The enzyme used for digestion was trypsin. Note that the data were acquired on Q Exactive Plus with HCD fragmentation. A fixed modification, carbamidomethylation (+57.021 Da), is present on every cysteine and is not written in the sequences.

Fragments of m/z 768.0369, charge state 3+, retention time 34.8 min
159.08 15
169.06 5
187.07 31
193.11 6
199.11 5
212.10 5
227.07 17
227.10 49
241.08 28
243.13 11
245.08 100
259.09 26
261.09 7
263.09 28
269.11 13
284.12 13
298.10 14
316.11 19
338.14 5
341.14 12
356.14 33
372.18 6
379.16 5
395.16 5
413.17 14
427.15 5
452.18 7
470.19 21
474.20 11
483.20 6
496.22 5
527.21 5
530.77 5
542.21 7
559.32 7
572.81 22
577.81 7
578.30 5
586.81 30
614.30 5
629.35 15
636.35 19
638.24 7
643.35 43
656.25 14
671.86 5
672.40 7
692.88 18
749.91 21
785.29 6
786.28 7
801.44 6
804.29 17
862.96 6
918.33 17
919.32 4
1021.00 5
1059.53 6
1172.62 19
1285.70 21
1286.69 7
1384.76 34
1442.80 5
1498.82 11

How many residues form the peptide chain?
Peptide length = 21 residues.

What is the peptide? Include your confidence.
KSSQKIEEELLVGGPEEGEED [99%]

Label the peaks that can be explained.
159.08  EG-CO internal
169.06  EG-H2O internal
187.07  EG internal
199.11  b2-NH3
212.10  GGP internal
227.10  PE internal
241.08  EE-H2O internal
243.13  IE internal
245.08  y2-H2O
259.09  EE internal
263.09  y2
284.12  GPE internal
298.10  EEG-H2O internal
316.11  EEG internal
338.14  PEE-H2O internal
341.14  GGPE internal
356.14  PEE internal
372.18  IEE internal
413.17  GPEE internal
542.21  PEEGE internal
559.32  b5
577.81  b10-H2O++
578.30  b10-NH3++
586.81  b10++
643.35  b11++
672.40  b6
692.88  b12++
749.91  b14++
786.28  y7-H2O
801.44  b7
804.29  y7
862.96  b16++
918.33  y9
1059.53  b9
1172.62  b10
1285.70  b11
1384.76  b12
1498.82  b14

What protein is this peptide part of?
Protein RecA (recA, B8H3I7), residues 336 to 356.

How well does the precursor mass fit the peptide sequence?
The theoretical value, m/z 768.0359, yields a relative error of +1.3 ppm.